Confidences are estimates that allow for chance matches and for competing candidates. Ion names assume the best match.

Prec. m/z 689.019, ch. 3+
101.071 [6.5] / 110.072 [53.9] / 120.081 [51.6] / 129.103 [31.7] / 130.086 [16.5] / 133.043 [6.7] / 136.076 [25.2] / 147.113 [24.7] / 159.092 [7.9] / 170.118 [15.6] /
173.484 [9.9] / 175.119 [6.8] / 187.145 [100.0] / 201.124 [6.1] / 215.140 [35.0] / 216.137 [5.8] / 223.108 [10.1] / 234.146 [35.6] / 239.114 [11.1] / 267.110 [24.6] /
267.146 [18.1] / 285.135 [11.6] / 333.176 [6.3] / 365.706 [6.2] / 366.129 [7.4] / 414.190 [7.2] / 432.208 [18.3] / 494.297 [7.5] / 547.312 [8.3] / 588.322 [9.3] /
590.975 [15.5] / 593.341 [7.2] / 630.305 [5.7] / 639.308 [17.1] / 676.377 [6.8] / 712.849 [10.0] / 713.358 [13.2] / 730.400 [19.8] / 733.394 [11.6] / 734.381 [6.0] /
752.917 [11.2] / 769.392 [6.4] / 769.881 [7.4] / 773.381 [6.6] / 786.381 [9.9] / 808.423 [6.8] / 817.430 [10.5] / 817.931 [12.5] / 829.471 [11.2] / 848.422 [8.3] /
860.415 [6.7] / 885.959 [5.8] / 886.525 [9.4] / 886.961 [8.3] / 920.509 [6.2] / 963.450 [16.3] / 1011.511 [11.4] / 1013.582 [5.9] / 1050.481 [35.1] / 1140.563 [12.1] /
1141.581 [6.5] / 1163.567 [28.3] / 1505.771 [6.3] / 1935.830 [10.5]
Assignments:
110.072  H immonium
120.081  F immonium
129.103  y1-H2O
130.086  y1-NH3
147.113  y1
216.137  y2-H2O
234.146  y2
267.146  a2
414.190  b3-H2O
432.208  b3
494.297  y4
590.975  y14+++
752.917  y12++
786.381  b12++
808.423  y13-H2O++
817.430  y13++
817.931  y13++ M+1
885.959  y14++
920.509  y7
Sequence: FFHETETPRPK[hydroxyisobutyryl]DFLSK
Match probability: 40%

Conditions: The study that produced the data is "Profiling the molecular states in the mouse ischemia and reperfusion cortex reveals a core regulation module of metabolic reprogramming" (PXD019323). The sample derives from Mus musculus. Protein cleavage by trypsin. Fragmentation: HCD; instrument: Q Exactive Plus.